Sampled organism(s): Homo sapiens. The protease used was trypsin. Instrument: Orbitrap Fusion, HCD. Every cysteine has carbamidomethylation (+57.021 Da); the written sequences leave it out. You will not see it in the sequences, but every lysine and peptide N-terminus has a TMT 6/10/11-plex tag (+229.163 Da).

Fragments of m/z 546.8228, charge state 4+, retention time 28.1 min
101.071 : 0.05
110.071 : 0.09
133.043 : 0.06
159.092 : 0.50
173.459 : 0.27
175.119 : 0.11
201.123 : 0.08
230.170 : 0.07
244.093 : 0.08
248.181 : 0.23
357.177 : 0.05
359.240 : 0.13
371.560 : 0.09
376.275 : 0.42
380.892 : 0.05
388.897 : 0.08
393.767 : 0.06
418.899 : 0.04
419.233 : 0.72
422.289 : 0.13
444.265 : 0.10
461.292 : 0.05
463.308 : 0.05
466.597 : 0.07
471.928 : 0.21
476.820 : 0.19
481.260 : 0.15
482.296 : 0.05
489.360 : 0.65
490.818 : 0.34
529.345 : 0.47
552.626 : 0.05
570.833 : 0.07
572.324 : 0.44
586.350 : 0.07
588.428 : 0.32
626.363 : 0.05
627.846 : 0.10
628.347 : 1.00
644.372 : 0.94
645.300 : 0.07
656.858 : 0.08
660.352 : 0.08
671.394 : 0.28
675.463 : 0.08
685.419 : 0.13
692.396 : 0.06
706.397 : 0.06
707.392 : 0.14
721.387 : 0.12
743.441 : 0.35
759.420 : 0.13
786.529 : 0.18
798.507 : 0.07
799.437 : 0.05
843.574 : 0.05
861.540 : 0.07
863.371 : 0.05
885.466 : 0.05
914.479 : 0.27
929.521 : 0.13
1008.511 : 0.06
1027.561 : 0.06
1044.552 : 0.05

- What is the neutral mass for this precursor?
  2183.262 Da, the result of (m/z minus 1.00728) times 4.

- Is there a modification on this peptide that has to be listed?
  The answer is no.

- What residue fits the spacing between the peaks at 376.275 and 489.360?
  The spacing comes out at 113.085. That corresponds to leucine or isoleucine (L/I), residue mass 113.084.

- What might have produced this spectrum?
  VDQVQDIVTGNPTVIK (firm, 99%)

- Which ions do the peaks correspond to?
  101.071 -> imm. Q, 230.170 -> cleaved tag, 357.177 -> internal QDI, 376.275 -> y1, 393.767 -> y5^2, 444.265 -> b2, 489.360 -> y2, 572.324 -> b3, 588.428 -> y3, 671.394 -> b4, 786.529 -> y5, 914.479 -> b6, 1027.561 -> b7

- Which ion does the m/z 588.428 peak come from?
  The ion y3 gives the peak at m/z 588.428; it corresponds to the last 3 residues (VIK), charge 1+.

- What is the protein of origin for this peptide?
  Ras GTPase-activating-like protein IQGAP2 (IQGAP2, Q13576), residues 951 to 966.